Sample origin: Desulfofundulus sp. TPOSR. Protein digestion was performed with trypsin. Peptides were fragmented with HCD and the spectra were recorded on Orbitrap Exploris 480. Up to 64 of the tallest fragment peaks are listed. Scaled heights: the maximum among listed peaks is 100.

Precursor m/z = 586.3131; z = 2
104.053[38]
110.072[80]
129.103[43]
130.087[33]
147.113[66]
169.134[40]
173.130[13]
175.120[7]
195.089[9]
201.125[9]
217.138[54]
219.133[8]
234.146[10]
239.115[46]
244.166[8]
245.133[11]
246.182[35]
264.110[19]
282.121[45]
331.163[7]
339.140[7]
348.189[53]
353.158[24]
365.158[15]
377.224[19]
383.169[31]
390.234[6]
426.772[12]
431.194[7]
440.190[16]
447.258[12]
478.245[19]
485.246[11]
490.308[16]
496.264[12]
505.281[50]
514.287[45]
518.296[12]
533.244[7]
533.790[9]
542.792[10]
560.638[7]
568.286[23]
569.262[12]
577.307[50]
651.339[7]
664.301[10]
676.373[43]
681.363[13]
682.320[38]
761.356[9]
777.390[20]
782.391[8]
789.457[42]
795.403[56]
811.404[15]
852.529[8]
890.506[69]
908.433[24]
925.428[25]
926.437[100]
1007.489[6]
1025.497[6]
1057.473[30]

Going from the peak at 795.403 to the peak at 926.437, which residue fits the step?
The observed gap, 131.034, agrees with the residue mass of methionine (M), 131.040.

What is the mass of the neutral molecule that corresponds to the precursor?
Neutral mass: 1170.612 Da; formula: (m/z − 1.00728) × 2.

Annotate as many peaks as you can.
147.113 is y1+; 246.182 is y2+; 377.224 is y3+; 490.308 is y4+; 676.373 is y6+; 682.320 is b7+; 795.403 is b8+; 926.437 is b9+; 129.103 is y1-H2O+; 130.087 is y1-NH3+; 478.245 is b5-H2O+; 777.390 is b8-H2O+; 908.433 is b9-H2O+; 577.307 is prec-H2O++; 173.130 is internal TV-CO; 195.089 is internal GH; 201.125 is internal TV; 239.115 is internal HT; 431.194 is internal GEIM; 104.053 is M immonium; 110.072 is H immonium

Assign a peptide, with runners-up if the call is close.
TGHTVGEIMVK
Estimated confidence: near certain
Likely interfering peptide: IMDEYAGGVSK, charge 2, m/z 585.28; its peaks: 234.146 is y2+; 245.133 is b2+; 390.234 is y4+; 447.258 is y5+; 518.296 is y6+; 681.363 is y7+; 925.428 is y9+